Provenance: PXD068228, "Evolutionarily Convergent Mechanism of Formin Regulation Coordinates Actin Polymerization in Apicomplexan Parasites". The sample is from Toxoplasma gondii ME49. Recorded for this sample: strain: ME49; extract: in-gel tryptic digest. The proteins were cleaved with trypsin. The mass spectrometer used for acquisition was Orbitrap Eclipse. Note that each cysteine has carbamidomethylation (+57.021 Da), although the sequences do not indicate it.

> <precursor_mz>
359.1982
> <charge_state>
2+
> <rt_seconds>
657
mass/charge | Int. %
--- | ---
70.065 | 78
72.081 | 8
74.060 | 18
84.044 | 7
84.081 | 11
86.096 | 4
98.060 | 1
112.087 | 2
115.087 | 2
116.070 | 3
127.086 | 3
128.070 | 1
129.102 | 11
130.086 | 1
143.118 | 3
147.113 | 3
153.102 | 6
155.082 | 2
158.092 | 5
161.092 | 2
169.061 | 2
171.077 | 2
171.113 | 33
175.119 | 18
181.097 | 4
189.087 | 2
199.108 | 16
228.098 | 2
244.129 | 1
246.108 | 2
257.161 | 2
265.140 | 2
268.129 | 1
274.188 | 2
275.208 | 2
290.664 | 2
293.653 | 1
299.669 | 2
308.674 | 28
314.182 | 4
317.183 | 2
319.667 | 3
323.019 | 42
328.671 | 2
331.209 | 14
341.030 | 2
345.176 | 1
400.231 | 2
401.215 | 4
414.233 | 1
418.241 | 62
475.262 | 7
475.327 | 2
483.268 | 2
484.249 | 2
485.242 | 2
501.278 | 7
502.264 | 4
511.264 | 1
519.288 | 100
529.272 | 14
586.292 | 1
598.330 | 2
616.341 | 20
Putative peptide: TPTSGVR
Match confidence: very strong
Next best: none found
Formula: C29H52N10O11 | Matched intensity: 75% | Cleavages seen: 6 of 6 | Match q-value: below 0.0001 | Protein: Dense granule protein GRA12 (GRA12, S8GHD8) | Location: 422-428 | Species: Toxoplasma gondii | Stretches of unproven order: none
Assigned peaks: y5 at 519.288, immonium P at 70.065, y4 at 418.241, a2 at 171.113, y6^2 at 308.674, y6 at 616.341, y1 at 175.119, a1 at 74.060, b2 at 199.108, y3 at 331.209, immonium V at 72.081, y5-H2O at 501.278, y1-NH3 at 158.092, y5-NH3 at 502.264, y4-NH3 at 401.215, y3-NH3 at 314.182, b2-H2O at 181.097, int TSG at 246.108, y2-NH3 at 257.161, y6-H2O at 598.330, y4-H2O at 400.231, y2 at 274.188, immonium R-NH3 at 112.087, int TS-CO at 161.092, int TS-H2O at 171.077, int TS at 189.087, y6-H2O^2 at 299.669, int TSG-H2O at 228.098, int SGV at 244.129, int TSGV at 345.176